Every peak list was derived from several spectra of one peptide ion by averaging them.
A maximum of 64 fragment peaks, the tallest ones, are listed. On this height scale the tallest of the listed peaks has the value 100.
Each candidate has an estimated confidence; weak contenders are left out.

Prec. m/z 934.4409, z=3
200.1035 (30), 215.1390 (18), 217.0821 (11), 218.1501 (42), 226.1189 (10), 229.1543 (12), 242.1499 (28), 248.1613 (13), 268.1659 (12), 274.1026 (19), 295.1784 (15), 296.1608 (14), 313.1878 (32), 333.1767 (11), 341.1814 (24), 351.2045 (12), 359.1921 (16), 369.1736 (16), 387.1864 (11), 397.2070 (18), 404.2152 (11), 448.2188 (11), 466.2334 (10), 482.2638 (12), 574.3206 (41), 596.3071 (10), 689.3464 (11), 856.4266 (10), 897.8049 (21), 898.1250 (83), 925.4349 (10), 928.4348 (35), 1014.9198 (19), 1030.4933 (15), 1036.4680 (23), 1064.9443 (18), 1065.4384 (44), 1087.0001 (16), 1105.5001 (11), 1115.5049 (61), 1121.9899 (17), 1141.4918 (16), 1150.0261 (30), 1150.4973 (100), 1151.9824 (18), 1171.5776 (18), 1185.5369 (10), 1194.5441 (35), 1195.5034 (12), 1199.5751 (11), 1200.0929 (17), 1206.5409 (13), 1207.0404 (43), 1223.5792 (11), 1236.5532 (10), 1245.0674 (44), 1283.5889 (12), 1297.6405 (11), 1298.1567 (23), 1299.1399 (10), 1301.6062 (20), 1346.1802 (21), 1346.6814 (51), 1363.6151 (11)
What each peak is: y2 = 218.1501 | y3 = 333.1767 | y4 = 404.2152 | y6 = 574.3206 | y7 = 689.3464 | y19^2 = 1036.4680 | y20^2 = 1087.0001 | y21^2 = 1115.5049 | y23^2 = 1194.5441 | y24^2 = 1245.0674 | y25^2 = 1301.6062 | b2 = 200.1035 | b3 = 313.1878 | y4-NH3 = 387.1864 | y23-H2O^2 = 1185.5369 | y24-NH3^2 = 1236.5532 | b3-H2O = 295.1784 | b3-NH3 = 296.1608 | b4-NH3 = 397.2070 | b21-H2O^2 = 1105.5001 | b25-H2O^2 = 1283.5889 | parent-H2O^3 = 928.4348 | int GLA = 242.1499
Suggested sequence: QAITSAGTGC[Carbamidomethyl]M[Dioxidation]AALDAERYLDGLADAK
Match probability: 90%
Other candidates: none
Mods: carbamidomethylation on C10 and dioxidation on M11
Formula: C115H189N33O44S2
Monoisotopic mass: 2800.3008 Da
Share of listed intensity explained: 39%
Protein match: Thioredoxin reductase (trxB, P0A9P4)
Protein positions: 295-321
Organism: Escherichia coli
Order not fixed by the main ion series: Q1-A2, S5-A6, G9-L20, G22-L23, A26-K27

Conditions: This one is from Escherichia coli. Fragmentation | HCD.